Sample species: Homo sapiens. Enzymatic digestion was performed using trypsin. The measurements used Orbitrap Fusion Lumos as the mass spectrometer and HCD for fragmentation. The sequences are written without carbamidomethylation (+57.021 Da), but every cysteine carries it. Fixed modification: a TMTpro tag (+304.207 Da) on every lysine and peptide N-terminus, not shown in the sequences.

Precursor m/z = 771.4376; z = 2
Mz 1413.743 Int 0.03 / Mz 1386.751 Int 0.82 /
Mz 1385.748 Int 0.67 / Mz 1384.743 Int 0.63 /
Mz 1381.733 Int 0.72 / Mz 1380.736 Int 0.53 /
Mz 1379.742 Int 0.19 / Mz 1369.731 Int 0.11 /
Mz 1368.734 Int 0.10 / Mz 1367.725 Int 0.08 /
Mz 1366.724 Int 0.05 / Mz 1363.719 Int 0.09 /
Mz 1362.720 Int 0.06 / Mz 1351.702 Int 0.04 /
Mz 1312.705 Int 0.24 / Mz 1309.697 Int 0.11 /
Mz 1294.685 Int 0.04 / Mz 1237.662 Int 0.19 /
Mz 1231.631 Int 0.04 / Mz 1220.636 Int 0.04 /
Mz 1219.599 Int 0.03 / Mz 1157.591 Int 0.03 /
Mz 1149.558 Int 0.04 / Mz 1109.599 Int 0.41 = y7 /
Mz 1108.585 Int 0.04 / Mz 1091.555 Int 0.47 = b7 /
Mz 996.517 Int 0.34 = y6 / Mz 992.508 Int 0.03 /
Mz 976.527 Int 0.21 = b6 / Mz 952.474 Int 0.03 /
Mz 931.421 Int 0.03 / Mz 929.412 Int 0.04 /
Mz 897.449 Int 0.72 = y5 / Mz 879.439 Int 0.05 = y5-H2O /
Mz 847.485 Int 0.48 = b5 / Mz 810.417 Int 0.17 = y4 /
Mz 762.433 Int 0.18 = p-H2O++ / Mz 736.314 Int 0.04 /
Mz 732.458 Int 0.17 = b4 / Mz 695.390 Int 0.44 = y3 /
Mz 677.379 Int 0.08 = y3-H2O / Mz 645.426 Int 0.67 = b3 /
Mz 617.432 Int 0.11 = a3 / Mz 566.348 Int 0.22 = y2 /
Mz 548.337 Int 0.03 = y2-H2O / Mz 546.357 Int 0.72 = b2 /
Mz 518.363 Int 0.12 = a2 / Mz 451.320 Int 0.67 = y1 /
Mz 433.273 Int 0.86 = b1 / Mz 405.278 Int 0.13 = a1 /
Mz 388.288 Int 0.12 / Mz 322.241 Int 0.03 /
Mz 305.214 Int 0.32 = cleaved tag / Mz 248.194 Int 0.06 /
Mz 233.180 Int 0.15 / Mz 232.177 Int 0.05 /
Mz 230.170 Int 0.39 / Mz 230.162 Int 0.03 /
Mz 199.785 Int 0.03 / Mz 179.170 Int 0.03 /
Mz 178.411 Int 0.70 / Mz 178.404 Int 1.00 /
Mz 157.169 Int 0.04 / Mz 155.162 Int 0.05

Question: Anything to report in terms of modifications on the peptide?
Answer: No, there is none to report.

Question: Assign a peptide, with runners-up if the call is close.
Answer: {"QLVSDEDK": 0.99}